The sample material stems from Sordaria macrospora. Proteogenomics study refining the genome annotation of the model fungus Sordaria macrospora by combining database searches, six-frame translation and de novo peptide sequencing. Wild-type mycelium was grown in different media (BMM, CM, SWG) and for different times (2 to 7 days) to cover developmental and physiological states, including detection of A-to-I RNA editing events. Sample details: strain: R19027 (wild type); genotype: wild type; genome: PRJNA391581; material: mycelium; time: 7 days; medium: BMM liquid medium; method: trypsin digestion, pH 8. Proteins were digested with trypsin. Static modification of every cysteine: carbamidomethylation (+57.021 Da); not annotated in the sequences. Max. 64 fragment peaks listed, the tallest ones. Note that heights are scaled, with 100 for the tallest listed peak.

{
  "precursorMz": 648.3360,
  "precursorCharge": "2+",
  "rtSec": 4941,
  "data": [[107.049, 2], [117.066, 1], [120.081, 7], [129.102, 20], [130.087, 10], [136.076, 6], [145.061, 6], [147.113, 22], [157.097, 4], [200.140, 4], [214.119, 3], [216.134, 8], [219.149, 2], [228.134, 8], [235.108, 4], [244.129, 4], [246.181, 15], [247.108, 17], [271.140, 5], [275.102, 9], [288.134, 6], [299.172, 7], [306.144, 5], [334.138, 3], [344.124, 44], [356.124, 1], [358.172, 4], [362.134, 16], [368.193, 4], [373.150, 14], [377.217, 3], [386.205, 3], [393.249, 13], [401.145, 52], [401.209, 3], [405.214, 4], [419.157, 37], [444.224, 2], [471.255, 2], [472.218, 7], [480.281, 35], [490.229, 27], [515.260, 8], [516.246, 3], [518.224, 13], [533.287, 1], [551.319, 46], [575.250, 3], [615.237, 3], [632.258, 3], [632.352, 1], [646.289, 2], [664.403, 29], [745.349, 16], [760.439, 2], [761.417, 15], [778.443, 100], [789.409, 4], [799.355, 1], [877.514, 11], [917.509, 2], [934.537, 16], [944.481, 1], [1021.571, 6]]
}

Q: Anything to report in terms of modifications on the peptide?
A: The answer is yes: cyclisation to pyroglutamate on the N-terminus.

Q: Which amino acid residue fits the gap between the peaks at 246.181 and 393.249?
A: The distance between the peaks is 147.068, which fits the residue mass of phenylalanine (F), 147.068.

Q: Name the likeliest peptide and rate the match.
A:
1. [Gln->pyro-Glu]-QYSGVNLASFVK (99%)

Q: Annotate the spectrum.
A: 117.07 [int(SG-CO)], 120.08 [F immonium], 129.10 [y1-H2O], 130.09 [y1-NH3], 136.08 [Y immonium], 145.06 [int(SG)], 147.11 [y1], 157.10 [int(GV)], 200.14 [int(NL-CO)], 214.12 [int(VN)], 228.13 [int(NL)], 235.11 [int(SF)], 244.13 [int(SGV)], 246.18 [y2], 247.11 [a2], 271.14 [int(GVN)], 275.10 [b2], 288.13 [int(ASF-H2O)], 299.17 [int(NLA)], 306.14 [int(ASF)], 334.14 [a3], 344.12 [b3-H2O], 358.17 [int(SGVN)], 362.13 [b3], 386.21 [int(NLAS)], 393.25 [y3], 401.15 [b4-H2O], 405.21 [int(ASFV)], 419.16 [b4], 480.28 [y4], 490.23 [a5], 518.22 [b5], 551.32 [y5], 615.24 [b6-NH3], 664.40 [y6], 745.35 [b7], 760.44 [y7-H2O], 761.42 [y7-NH3], 778.44 [y7], 799.36 [b8-NH3], 877.51 [y8], 917.51 [y9-NH3], 934.54 [y9], 1021.57 [y10]

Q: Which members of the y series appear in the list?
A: y1, y2, y3, y4, y5, y6, y7, y8, y9 and y10.

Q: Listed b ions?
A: b2, b3, b4, b5 and b7.